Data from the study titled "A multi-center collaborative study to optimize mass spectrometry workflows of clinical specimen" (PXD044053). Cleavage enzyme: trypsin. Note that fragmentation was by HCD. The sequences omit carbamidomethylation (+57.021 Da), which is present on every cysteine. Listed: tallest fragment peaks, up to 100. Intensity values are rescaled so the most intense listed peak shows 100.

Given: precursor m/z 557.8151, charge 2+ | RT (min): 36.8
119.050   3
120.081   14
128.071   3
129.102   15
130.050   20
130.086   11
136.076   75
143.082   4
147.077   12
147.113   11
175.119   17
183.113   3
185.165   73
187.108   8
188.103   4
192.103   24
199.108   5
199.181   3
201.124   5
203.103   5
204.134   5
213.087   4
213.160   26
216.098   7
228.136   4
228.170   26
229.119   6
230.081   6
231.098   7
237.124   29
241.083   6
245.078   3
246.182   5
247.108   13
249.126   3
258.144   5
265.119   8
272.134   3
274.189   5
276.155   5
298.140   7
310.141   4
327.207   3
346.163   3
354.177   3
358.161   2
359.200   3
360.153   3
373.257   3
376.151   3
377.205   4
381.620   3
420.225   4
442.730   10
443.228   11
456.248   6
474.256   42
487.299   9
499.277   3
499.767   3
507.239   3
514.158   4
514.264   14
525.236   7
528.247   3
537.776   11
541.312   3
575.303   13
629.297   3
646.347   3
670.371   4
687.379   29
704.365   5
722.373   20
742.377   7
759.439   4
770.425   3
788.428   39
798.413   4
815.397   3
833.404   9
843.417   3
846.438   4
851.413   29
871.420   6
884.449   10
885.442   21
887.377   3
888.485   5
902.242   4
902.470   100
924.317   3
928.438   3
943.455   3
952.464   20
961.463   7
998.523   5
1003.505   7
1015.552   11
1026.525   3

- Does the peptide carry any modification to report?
  No, there is none to report.

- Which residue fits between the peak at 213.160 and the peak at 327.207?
  A residue mass of 114.043, that of asparagine (N), matches the observed gap of 114.047.

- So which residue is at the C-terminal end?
  Residue: arginine (R).

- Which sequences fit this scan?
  {"VLNTEANVVR": "99%"}

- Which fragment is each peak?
  902.470 is y8; 185.165 is a2; 788.428 is y7; 687.379 is y6; 213.160 is b2; 885.442 is y8-NH3; 175.119 is y1; 1015.552 is y9; 443.228 is y8-NH3²⁺; 442.730 is y8-H2O²⁺; 487.299 is y4; 742.377 is b7; 274.189 is y2; 998.523 is y9-NH3; 541.312 is y5-NH3; 499.277 is y9-H2O²⁺; 327.207 is b3; 499.767 is y9-NH3²⁺; 373.257 is y3

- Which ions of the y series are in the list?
  y1, y2, y3, y4, y6, y7, y8 and y9.

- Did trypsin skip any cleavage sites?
  Zero missed sites.